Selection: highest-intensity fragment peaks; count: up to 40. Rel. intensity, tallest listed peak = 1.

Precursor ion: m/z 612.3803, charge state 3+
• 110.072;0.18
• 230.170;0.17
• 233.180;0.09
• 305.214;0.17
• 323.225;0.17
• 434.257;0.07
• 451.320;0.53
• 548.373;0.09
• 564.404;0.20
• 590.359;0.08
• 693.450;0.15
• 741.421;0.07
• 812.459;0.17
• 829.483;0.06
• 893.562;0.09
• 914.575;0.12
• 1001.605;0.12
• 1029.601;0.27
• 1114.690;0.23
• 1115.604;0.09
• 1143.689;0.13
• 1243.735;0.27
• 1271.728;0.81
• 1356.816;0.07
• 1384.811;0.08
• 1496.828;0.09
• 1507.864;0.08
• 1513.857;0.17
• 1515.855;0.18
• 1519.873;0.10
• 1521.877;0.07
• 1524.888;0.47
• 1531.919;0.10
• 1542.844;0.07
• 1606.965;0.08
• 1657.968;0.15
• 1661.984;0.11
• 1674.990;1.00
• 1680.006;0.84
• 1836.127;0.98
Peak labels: [(451.320, "y1 +K[+304.2071]"), (564.404, "y2 +I"), (693.450, "y3 +E"), (893.562, "y5 +SI"), (434.257, "b1 +[+304.2071]-E"), (590.359, "b2 +R"), (829.483, "b5 +PAA"), (1029.601, "b7 +IS"), (1271.728, "b9 +IE"), (1384.811, "b10 +I"), (741.421, "b4-NH3"), (812.459, "b5-NH3"), (1001.605, "a7"), (1243.735, "a9"), (1356.816, "a10"), (305.214, "tag ion")]
Sequence: [+304.2071]-ERPAAISIEIK[+304.2071]
Reliability: 0.99
PTMs: a TMTpro tag on the N-terminus and a TMTpro tag on K11; Formula: C70[13C]14H145N17[15N]4O23; Theoretical neutral mass: 1834.1173 Da; Precursor error: +0.9 ppm; Matched intensity: 36%; Bond coverage: 8 of 10; Protein match: non-specific serine/threonine protein kinase (STK38, A0A9F2Q3A0); Residues: 392-402; Taxon: Python bivittatus; Order taken from the database: P3-A5

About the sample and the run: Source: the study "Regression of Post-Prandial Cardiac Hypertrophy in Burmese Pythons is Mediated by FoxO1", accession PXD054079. organism=Python bivittatus. The sample: material: heart ventricle tissue; mixed: pooled feeding timepoints (TMT multiplex). The protein sample was treated with trypsin for digestion. Source instrument: Q Exactive HF-X. Where isotope peaks gave a fragment's charge, it was converted to its singly charged m/z.